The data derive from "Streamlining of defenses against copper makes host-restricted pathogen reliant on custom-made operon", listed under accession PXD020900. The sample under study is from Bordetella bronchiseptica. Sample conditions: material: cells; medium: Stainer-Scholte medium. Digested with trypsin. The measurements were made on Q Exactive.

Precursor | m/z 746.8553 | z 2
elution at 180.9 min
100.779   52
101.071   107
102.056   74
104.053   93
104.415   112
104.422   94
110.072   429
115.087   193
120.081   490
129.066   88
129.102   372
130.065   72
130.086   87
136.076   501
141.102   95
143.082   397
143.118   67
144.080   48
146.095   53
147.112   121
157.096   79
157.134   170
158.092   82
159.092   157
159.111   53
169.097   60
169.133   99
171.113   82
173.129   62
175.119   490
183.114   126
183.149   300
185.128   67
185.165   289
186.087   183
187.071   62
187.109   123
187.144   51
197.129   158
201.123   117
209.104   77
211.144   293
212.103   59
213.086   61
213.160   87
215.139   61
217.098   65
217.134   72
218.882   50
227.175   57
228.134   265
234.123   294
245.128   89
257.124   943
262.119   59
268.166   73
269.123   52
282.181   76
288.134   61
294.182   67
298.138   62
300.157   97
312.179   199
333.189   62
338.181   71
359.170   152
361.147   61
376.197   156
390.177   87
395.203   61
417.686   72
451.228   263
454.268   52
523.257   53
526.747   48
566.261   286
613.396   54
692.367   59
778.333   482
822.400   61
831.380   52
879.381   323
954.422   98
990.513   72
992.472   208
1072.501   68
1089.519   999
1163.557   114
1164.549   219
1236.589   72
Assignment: AANFPLTPDDFER 99%
Elemental formula: C67H97N17O22
Calculated monoisotopic mass: 1491.6994 Da
Intensity explained: 40%
Bonds covered: 9 of 12
Protein match: Putative phosphoenolpyruvate synthase regulatory protein (BB2621, Q7WJ78)
Residues: 178-190
Neutral mass: 1491.696 Da
Order not shown by the fragments: P8-D9, F11-E12
Assignments:
mz,ion
102.056,Imm-E
115.087,a2
120.081,Imm-F
143.082,b2
158.092,y1-NH3
175.119,y1
257.124,b3
359.170,internal-NFP
451.228,y3
566.261,y4
778.333,y6
879.381,y7
992.472,y8
1072.501,y9-NH3
1089.519,y9
1236.589,y10